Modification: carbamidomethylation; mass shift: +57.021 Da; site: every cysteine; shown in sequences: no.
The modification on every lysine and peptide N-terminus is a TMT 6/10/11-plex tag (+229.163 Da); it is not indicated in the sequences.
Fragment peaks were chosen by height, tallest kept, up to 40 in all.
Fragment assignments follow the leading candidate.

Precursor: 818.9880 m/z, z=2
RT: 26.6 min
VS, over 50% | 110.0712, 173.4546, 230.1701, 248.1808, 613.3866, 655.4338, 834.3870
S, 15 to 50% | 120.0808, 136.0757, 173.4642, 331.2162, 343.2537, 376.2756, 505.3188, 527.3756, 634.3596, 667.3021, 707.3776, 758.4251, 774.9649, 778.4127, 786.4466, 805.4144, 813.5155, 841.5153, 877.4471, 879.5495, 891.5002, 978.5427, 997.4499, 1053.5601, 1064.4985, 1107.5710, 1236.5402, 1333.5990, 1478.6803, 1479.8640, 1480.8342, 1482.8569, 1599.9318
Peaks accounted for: [(879.5495, "y6+"), (331.2162, "b1+"), (758.4251, "b5+"), (136.0757, "Y immonium"), (230.1701, "cleaved tag")]
ID: TIAQDYGVLKA, speculative, 35%
Precursor neutral mass: 1635.961 Da

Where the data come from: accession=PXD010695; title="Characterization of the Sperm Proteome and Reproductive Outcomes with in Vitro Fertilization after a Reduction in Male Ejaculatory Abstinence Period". Sample from Homo sapiens. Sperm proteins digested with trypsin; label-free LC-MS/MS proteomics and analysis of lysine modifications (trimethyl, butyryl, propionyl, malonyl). Conditions of this sample: material: sperm from semen; clinical group: normal. Proteins were proteolysed with trypsin. Setup: Orbitrap Fusion, HCD.